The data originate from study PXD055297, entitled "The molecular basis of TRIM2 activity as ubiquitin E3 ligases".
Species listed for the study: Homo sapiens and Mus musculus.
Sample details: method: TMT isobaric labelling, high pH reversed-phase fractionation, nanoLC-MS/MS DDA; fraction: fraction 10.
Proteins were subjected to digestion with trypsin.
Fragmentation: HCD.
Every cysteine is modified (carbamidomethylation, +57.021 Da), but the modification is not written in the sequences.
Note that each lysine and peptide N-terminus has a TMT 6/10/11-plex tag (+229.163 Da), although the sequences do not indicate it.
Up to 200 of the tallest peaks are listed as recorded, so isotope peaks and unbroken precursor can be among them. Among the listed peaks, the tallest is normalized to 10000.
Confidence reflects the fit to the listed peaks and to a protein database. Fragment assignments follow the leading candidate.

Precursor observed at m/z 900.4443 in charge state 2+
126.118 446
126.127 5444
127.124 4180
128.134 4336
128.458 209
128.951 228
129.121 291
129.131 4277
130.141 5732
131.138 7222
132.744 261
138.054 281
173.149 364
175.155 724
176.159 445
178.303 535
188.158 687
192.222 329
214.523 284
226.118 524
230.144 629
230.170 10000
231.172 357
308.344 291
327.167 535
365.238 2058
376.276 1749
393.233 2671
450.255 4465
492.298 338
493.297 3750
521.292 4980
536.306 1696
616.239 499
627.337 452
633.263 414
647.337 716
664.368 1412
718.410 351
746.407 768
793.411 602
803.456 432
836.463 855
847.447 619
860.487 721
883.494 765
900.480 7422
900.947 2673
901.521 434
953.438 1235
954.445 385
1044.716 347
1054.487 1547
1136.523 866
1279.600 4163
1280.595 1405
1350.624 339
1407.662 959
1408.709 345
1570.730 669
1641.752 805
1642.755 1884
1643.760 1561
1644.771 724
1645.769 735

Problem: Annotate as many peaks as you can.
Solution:
* 376.276 = y1
* 536.306 = y2
* 664.368 = y3
* 793.411 = y4
* 953.438 = y5
* 1054.487 = y6
* 1279.600 = y8
* 1350.624 = y9
* 1407.662 = y10
* 393.233 = b1
* 450.255 = b2
* 521.292 = b3
* 746.407 = b5
* 847.447 = b6
* 1136.523 = b8
* 647.337 = y3-NH3
* 365.238 = a1
* 493.297 = a3
* 718.410 = a5
* 226.118 = int PQ
* 327.167 = int PQT
* 616.239 = int PQTCE
* 230.170 = whole tag
* 126.118 = reporter ion
* 126.127 = reporter ion
* 127.124 = reporter ion
* 128.134 = reporter ion
* 129.131 = reporter ion
* 130.141 = reporter ion
* 131.138 = reporter ion
* 231.172 = whole tag iso1
* 954.445 = y5 iso1
* 1280.595 = y8 iso1

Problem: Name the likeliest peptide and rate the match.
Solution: YGAPQTCEQCK (very high)

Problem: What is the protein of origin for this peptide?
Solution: Protein FAM76B (Fam76b, Q80XP8, Mus musculus), residues 97 to 107.

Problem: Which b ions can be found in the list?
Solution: b1, b2, b3, b5, b6 and b8.